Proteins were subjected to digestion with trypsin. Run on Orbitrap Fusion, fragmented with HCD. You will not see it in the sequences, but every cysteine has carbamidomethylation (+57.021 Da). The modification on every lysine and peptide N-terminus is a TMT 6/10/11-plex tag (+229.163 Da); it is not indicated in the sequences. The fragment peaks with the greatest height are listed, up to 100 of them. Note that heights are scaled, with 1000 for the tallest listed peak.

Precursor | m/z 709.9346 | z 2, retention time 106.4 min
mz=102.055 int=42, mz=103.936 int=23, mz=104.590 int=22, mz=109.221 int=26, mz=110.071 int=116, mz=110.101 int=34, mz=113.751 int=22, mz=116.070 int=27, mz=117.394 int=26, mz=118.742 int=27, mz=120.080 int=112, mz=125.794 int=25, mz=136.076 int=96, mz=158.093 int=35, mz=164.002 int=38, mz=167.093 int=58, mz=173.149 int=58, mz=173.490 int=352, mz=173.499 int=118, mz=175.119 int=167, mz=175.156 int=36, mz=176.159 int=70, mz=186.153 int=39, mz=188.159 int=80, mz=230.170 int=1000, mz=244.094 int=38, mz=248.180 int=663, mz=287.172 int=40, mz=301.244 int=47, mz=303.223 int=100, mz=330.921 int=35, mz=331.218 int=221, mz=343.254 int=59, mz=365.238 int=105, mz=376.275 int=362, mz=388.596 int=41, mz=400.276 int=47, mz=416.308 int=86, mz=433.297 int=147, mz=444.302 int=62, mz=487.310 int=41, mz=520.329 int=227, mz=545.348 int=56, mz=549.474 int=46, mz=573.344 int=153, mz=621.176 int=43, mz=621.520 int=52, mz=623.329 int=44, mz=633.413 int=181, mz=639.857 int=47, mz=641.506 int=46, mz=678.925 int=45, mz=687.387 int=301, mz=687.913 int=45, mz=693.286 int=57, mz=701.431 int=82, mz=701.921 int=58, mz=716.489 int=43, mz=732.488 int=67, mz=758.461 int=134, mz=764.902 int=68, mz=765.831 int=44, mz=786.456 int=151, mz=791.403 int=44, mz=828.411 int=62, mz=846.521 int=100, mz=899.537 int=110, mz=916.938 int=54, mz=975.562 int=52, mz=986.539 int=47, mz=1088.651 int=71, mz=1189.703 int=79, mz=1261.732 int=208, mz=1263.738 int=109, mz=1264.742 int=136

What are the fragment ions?
376.275 = y1 +K; 433.297 = y2 +G; 520.329 = y3 +S; 633.413 = y4 +L; 732.488 = y5 +V; 846.521 = y6 +N; 975.562 = y7 +E; 1088.651 = y8 +L; 331.218 = b1 +T; 444.302 = b2 +L; 573.344 = b3 +E; 687.387 = b4 +N; 786.456 = b5 +V; 899.537 = b6 +L; 303.223 = a1; 416.308 = a2; 545.348 = a3; 758.461 = a5; 102.055 = E immonium; 230.170 = whole tag

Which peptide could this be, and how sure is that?
TLENVLSGK
Confidence: very high, 99%